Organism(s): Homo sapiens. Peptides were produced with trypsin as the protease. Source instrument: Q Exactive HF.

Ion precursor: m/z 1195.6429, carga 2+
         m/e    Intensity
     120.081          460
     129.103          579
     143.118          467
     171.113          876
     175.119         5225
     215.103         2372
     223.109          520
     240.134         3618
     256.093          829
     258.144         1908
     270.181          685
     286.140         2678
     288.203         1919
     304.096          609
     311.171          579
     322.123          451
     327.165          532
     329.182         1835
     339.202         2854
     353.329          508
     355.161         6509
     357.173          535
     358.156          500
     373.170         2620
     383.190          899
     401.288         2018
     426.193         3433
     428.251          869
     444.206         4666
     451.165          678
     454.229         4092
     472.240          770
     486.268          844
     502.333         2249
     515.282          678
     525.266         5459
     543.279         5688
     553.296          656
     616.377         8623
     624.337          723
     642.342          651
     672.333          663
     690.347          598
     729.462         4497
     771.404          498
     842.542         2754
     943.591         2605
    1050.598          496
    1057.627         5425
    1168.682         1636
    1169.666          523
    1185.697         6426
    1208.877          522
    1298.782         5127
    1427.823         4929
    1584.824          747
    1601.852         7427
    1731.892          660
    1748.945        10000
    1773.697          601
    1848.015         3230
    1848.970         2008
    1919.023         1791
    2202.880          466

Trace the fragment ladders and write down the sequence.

Precursor m/z 1195.6429 at 2+ works out to 2389.271 Da neutral mass.

y ladder, read from the C-terminal end, beginning with water plus a proton (19.018):
y1 175.119: +156.101 = R
y2 288.203: +113.084 = L/I
y3 401.288: +113.085 = L/I
y4 502.333: +101.045 = T
y5 616.377: +114.044 = N
y6 729.462: +113.085 = L/I
y7 842.542: +113.080 = L/I
y8 943.591: +101.049 = T
y9 1057.627: +114.036 = N
y10 1185.697: +128.070 = Q
y11 1298.782: +113.085 = L/I
y12 1427.823: +129.041 = E
y ion 1601.852: +174.029 = a gap that this step does not resolve
y ion 1919.023: +317.171 = a gap that this step does not resolve
Between the last y ion and the whole peptide (MH+): 471.26 = a gap that this step does not resolve

b series, N-terminal residue first, counted from a proton (1.007):
b2 215.103: +214.096 = tentatively D + V, order unknown
b3 286.140: +71.037 = A
b4 373.170: +87.030 = S
b5 472.240: +99.070 = V
b6 543.279: +71.039 = A
b7 642.342: +99.063 = V

Between the cleavages of b 642.342 and y 1601.852, by the precursor mass: 147.09 = F

Together the steps give [214.096 Da]ASVAVF[174.029 Da]ELQNTLLNTLLR, with each open stretch written as its mass. I and L are not distinguished.

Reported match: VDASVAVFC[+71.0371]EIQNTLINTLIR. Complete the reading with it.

VD weighs 214.095, for the gap of 214.096.
C[+71.0371] weighs 174.046, for the gap of 174.029.
Calculated mass 2389.268 Da; observed 2389.271 Da.

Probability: 90%
Explained peaks: 175.12: y(1) +R, 288.20: y(2) +I, 401.29: y(3) +L, 502.33: y(4) +T, 616.38: y(5) +N, 729.46: y(6) +I, 842.54: y(7) +L, 943.59: y(8) +T, 1057.63: y(9) +N, 1185.70: y(10) +Q, 1298.78: y(11) +I, 1427.82: y(12) +E, 1601.85: y(13) +C[+71.0371], 1748.95: y(14) +F, 1848.02: y(15) +V, 1919.02: y(16) +A, 215.10: b(2) +VD, 286.14: b(3) +A, 373.17: b(4) +S, 472.24: b(5) +V, 543.28: b(6) +A, 642.34: b(7) +V, 1168.68: y(10)-NH3, 1584.82: y(13)-NH3, 1731.89: y(14)-NH3, 355.16: b(4)-H2O, 454.23: b(5)-H2O, 525.27: b(6)-H2O, 624.34: b(7)-H2O, 771.40: b(8)-H2O, 258.14: a(3), 515.28: a(6), 143.12: internal VA-CO, 171.11: internal VA, 270.18: internal VAV, 304.10: internal C[+71.0371]E, 311.17: internal NTL-H2O, 322.12: internal FC[+71.0371], 329.18: internal NTL, 451.17: internal FC[+71.0371]E, 120.08: immonium F